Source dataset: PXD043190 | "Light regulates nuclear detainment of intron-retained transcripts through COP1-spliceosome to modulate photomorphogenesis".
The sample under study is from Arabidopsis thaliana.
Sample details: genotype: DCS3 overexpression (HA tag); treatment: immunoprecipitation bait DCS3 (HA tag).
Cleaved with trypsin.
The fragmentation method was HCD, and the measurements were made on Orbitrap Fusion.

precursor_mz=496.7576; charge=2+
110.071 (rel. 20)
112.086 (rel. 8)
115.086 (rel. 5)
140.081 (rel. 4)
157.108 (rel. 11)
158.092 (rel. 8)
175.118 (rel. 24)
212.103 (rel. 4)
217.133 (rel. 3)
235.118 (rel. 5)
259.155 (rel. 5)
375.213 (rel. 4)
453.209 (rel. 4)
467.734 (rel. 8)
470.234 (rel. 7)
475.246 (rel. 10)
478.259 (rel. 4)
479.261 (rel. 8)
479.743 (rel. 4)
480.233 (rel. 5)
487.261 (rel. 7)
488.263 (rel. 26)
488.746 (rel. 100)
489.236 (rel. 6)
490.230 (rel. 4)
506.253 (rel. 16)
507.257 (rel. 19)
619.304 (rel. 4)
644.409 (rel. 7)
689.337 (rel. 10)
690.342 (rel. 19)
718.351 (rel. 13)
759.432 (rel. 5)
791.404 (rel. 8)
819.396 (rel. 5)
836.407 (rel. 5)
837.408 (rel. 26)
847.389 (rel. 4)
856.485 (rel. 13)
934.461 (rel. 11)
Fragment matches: 112.086 is imm. R-NH3, 157.108 is y1-H2O+, 158.092 is y1-NH3+, 175.118 is y1+, 375.213 is b3+, 470.234 is y4-NH3+, 478.259 is a4+, 487.261 is y4+, 506.253 is b4+, 689.337 is y6+, 836.407 is y7+
Top candidate: RFAMPNTR
How sure: confident
Runners-up: none close
Formula: C42H69N15O11S; Theoretical neutral mass: 991.5022 Da; Mass error: -1.5 ppm; Bond coverage: 5 of 7; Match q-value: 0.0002; Observed mass: 991.501 Da; Order taken from the database: P5-T7